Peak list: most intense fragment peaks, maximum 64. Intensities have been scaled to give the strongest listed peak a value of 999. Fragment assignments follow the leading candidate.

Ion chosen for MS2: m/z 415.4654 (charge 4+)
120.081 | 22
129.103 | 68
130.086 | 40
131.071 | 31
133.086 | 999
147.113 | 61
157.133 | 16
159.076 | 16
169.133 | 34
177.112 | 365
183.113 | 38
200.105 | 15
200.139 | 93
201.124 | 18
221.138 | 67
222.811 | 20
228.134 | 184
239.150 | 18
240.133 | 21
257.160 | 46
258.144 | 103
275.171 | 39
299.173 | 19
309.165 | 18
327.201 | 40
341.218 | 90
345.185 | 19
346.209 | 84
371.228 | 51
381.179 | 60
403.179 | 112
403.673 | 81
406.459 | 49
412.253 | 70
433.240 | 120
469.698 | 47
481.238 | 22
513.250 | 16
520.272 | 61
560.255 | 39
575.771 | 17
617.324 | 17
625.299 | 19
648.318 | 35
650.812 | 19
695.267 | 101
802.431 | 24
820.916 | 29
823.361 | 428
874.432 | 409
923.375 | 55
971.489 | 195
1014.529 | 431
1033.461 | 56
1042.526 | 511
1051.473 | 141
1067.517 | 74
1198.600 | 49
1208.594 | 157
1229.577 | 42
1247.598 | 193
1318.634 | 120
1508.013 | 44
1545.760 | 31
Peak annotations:
147.113  y1
275.171  y2
346.209  y3
433.240  y4
520.272  y5
617.324  y6
309.165  y6^2
469.698  y9^2
1051.473  y10
575.771  y11^2
1247.598  y12
1318.634  y13
1545.760  y15
228.134  b2
341.218  b3
412.253  b4
874.432  b8
971.489  b9
1042.526  b10
129.103  y1-H2O
130.086  y1-NH3
257.160  y2-H2O
258.144  y2-NH3
1033.461  y10-H2O
1229.577  y12-H2O
650.812  y13-H2O^2
1208.594  b12-H2O
200.139  a2
1014.529  a10
159.076  int(SA)
200.105  int(AQ)
299.173  int(NIA)
Top hit: INIAPVLDPAPSSAQK + a calcium ion in place of two protons (+37.947 Da) (site open), probability 90%
Precursor neutral mass: 1657.832 Da

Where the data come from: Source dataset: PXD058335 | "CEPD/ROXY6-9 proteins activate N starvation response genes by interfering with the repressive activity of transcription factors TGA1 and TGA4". Species of origin: Arabidopsis thaliana. The sample: strain: Col-0; material: root; treatment: biotin 150 µM, 1 h; extract: streptavidin pull-down of biotinylated proteins. Cleaved with trypsin. The peptides were measured on Q Exactive HF. Where isotope peaks gave a fragment's charge, it was converted to its singly charged m/z.